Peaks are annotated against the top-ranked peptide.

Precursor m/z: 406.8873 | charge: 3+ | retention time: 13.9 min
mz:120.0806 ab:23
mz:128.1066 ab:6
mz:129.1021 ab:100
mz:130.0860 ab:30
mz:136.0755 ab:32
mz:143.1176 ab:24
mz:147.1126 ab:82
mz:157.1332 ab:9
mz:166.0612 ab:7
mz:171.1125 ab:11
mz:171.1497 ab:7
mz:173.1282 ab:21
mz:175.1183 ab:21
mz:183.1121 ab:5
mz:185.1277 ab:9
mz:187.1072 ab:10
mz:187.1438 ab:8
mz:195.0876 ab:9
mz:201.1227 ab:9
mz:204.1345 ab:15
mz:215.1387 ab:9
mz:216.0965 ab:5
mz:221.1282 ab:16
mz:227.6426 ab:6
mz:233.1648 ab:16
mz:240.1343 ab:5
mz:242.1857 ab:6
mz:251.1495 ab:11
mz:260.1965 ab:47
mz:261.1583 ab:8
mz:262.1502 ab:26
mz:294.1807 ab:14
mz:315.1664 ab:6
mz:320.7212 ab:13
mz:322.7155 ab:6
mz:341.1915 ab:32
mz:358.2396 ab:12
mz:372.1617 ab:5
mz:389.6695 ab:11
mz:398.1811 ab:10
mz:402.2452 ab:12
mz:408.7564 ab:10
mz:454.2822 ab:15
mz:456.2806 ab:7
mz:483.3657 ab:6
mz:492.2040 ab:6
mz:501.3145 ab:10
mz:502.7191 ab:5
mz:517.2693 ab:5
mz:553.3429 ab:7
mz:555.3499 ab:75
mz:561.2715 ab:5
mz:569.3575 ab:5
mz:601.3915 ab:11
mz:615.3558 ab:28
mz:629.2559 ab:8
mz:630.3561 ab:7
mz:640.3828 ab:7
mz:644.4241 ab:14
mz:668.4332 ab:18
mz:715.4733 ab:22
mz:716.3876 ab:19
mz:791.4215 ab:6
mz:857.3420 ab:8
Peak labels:
mz,ion
147.1126,y1
204.1345,y2
341.1915,y3
454.2822,y4
227.6426,y4 2+
553.3429,y5
640.3828,y6
517.2693,y9 2+
315.1664,b3
129.1021,y1-H2O
130.0860,y1-NH3
187.1072,y2-NH3
561.2715,b5-H2O
136.0755,imm. Y
Possible identities: {"KGEYTSVIHGK": "99%"}
Calculated mass: 1217.6404 Da | Precursor mass error: -0.3 ppm | Bonds covered: 8 of 10 | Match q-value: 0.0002 | Residues the ladder does not order: K1-G2, Y4-T5

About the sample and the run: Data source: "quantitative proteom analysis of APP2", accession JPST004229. Sample: Arabidopsis thaliana. The digest was prepared with trypsin. Spectra were acquired by HCD fragmentation; the instrument was Orbitrap Exploris 480.